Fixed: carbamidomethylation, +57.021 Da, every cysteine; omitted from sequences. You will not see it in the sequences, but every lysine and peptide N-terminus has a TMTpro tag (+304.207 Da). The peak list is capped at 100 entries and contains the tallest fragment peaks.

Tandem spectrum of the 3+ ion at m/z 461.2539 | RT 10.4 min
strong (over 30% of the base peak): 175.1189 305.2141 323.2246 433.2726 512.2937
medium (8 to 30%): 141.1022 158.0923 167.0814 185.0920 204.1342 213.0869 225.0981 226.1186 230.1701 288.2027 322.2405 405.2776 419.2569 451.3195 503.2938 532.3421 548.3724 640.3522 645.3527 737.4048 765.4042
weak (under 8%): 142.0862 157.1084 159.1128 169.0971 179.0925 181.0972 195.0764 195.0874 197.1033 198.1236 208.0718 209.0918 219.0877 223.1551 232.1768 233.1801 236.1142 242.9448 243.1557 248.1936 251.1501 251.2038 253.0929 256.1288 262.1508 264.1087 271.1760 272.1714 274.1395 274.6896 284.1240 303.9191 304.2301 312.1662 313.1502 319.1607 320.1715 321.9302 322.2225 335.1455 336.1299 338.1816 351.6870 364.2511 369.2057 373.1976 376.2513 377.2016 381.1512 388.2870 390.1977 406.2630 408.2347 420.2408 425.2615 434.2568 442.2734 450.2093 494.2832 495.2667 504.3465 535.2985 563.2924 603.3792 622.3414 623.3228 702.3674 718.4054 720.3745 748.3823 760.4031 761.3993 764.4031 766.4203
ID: QPDPQSHLR - very strong, 99%
Calculated mass: 1380.7435 Da | Precursor error: -2.6 ppm | Explained intensity: 44% | Backbone bonds with an ion: 7 of 8 | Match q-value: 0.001 | Protein: Calpastatin (Cast, P27321) | Location: 339-347 | Protein's organism: Rattus norvegicus
Marked peaks:
433.27  b1
175.12  y1
305.21  intact tag
512.29  y4
737.40  y6
405.28  a1
645.35  b3
640.35  y5
158.09  y1-17
288.20  y2
425.26  y3
338.18  internal-SHL
623.32  y5-17
622.34  y5-18
563.29  internal-PQSHL
271.18  y2-17
495.27  y4-17
720.37  y6-17
369.21  y6(2+)
450.21  internal-PQSH
313.15  internal-PQS
312.17  y5-17(2+)
408.23  y3-17
157.11  y1-18
494.28  y4-18
320.17  internal-SHL-18

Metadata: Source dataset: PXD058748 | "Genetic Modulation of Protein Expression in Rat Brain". organism=Rattus norvegicus. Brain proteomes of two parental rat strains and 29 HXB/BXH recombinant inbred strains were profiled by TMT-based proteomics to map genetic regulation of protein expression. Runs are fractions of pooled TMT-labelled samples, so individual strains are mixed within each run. The enzyme used for digestion was trypsin. Peptides were fragmented with HCD and the spectra were recorded on Orbitrap Fusion.